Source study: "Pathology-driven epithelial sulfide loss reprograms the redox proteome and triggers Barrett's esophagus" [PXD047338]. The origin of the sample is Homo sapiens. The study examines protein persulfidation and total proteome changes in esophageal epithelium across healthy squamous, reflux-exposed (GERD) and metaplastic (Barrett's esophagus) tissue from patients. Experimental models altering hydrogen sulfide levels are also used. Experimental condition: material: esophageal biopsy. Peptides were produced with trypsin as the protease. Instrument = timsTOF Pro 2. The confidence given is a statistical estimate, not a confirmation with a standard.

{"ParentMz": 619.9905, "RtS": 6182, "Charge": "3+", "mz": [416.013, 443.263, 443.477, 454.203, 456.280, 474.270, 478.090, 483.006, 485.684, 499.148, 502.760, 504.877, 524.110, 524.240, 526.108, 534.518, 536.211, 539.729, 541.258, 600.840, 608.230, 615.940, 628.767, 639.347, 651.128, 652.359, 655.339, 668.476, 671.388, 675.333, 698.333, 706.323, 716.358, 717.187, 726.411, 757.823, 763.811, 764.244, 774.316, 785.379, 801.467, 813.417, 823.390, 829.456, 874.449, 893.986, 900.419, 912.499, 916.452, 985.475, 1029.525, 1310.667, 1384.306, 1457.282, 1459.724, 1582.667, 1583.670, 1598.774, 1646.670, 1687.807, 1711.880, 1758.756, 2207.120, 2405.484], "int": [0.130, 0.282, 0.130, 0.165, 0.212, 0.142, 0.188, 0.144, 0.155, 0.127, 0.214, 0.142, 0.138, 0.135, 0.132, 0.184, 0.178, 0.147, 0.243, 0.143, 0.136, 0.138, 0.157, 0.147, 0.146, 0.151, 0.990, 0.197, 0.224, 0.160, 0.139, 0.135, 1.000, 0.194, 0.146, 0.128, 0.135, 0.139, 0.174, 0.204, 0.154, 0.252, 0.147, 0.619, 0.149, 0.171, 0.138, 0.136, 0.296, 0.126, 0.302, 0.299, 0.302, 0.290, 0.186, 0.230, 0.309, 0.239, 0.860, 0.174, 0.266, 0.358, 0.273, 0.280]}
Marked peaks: 443.263 = y4, 655.339 = y6, 916.452 = y8, 1029.525 = y9, 716.358 = b6, 829.456 = b7, 1711.880 = b15, 541.258 = y5-NH3, 785.379 = y7-NH3
Possible identities:
- DKFPEVIINFPDPAQK (confidence 90%)
Formula: C87H132N20O25
Monoisotopic mass: 1856.9672 Da
Share of listed intensity explained: 29%
Bonds covered: 6 of 15
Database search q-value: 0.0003
Source protein: Vigilin (HDLBP, Q00341)
Protein positions: 535-550
Protein's organism: Homo sapiens